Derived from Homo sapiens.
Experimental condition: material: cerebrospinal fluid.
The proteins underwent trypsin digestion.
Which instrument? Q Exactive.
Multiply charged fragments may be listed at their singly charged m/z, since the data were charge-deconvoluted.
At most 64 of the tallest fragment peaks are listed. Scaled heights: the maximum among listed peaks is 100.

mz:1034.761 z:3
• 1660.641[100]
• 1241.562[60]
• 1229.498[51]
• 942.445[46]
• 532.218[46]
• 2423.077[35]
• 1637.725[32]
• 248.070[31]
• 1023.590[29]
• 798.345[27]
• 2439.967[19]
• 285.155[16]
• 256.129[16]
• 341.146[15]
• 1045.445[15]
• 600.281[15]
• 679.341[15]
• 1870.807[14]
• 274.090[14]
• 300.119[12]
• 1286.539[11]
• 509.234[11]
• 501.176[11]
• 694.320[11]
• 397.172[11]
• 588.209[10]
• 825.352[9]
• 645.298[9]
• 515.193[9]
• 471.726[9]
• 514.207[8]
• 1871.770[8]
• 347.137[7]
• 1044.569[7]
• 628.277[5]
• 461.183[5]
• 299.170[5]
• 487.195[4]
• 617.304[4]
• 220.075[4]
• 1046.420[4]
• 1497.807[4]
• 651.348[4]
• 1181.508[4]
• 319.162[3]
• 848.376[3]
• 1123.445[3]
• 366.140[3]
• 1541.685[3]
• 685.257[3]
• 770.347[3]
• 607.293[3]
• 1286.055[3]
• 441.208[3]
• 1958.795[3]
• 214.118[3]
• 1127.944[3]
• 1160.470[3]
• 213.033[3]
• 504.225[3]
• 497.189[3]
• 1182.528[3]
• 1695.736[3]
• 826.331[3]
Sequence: SC[Carbamidomethyl]VNAIPDQC[Carbamidomethyl]SPLPC[Carbamidomethyl]NEDGYMSC[Carbamidomethyl]KDGK
Posterior probability: 99%
Intensity explained: 51%
Bonds covered: 14 of 26
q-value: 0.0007
From protein: Vitamin K-dependent protein S (PROS1, P07225)
Location: 112-138
Taxon: Homo sapiens
Observed mass: 3101.261 Da
Residues whose order the peaks leave open: S1-C2, P7-D8, Q9-S11, P12-L13, P14-E17, G19-Y20, C23-K24, D25-K27
Peak labels:
y3	319.162
y5	607.293
y6	694.320
y7	825.352
y9	1045.445
y10	1160.470
y14	1660.641
y16	1870.807
y19++	1123.445
y21++	1229.498
y22++	1286.055
b2	248.070
b3	347.137
b4	461.183
b5	532.218
b6	645.298
y21-H2O	2439.967
b5-H2O	514.207
b5-NH3	515.193
b6-NH3	628.277
a2	220.075
a5	504.225
a6	617.304
int(VN)	214.118
int(VNA)	285.155
int(NAI)	299.170
int(PDQ)	341.146
int(PDQC[Carbamidomethyl])	501.176
int(PDQC[Carbamidomethyl]S)	588.209
int(PDQC[Carbamidomethyl]SP)	685.257